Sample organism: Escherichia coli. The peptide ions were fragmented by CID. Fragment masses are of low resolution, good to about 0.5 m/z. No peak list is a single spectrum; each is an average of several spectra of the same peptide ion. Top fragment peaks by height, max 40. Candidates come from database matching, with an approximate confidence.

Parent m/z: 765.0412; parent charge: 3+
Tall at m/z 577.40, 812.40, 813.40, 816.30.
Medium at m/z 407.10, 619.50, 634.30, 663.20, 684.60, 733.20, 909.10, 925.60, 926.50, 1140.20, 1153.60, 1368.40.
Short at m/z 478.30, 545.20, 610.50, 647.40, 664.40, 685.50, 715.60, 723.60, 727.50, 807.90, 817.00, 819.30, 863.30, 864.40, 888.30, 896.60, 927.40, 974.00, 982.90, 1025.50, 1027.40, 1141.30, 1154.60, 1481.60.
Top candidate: DDVM[Oxidation]GESLYNPMLPGIVADLK
How sure: almost certain, 99%
PTMs: oxidation on M4
Calculated monoisotopic mass: 2292.1018 Da
Backbone bonds with an ion: 10 of 20
Assignments: y5 545.20, y8 812.40, y8²⁺ 407.10, y9 925.60, y11 1153.60, y11²⁺ 577.40, y12²⁺ 634.30, y15²⁺ 816.30, y17²⁺ 909.10, y18²⁺ 982.90, b6 663.20, b8 863.30, b10 1140.20, b11²⁺ 619.50, b12 1368.40, b12²⁺ 684.60, b13 1481.60, b11-H2O²⁺ 610.50, y8 M+1 813.40, y9 M+1 926.50, b10 M+1 1141.30, y11 M+1 1154.60